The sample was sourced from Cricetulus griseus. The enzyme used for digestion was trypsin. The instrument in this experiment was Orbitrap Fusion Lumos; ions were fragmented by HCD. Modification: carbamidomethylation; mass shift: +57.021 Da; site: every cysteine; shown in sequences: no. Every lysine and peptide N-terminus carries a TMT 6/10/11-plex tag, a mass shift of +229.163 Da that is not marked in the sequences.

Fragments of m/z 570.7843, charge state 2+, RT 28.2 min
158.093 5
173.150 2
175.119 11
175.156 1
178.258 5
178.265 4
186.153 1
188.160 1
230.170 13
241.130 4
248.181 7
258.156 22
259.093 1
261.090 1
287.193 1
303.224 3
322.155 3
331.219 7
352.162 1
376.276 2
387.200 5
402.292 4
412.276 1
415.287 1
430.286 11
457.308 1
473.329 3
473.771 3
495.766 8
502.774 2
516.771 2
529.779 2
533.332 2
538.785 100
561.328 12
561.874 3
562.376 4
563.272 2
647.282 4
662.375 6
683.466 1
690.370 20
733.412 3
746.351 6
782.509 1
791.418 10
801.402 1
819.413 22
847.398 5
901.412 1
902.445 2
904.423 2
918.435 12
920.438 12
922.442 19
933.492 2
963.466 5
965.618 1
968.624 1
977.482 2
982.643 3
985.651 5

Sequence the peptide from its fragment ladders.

The precursor's neutral mass is 1139.554 Da, given m/z 570.7843 and charge 2+.

Series: b; read from: N-terminus; start: a proton (1.007):
b1 331.219: +330.212 = T with the terminal +229.16
b2 430.286: +99.067 = V
b3 561.328: +131.042 = M
b4 690.370: +129.042 = E
b5 819.413: +129.043 = E
From the final b ion to the full peptide (MH+, water subtracted): 303.14 = a mass that would fit M(+15.99) + R

Sequence with mass gaps: TVMEE[gap 303.14].

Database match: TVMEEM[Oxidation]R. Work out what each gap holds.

The gap of 303.14 is M[Oxidation]R, calculated 303.137.
Total: 1139.552 Da calculated, 1139.554 Da from the precursor.

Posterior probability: 99%
Matched peaks: 175.119 is y1 | 322.155 is y2 | 331.219 is b1 | 430.286 is b2 | 561.328 is b3 | 690.370 is b4 | 819.413 is b5 | 158.093 is y1-NH3 | 258.156 is y2-CH4SO | 387.200 is y3-CH4SO | 647.282 is y5-CH4SO | 746.351 is y6-CH4SO | 412.276 is b2-H2O | 801.402 is b5-H2O | 902.445 is b6-CH4SO | 303.224 is a1 | 402.292 is a2 | 533.332 is a3 | 662.375 is a4 | 791.418 is a5 | 538.785 is prec-CH4SO++ | 230.170 is intact tag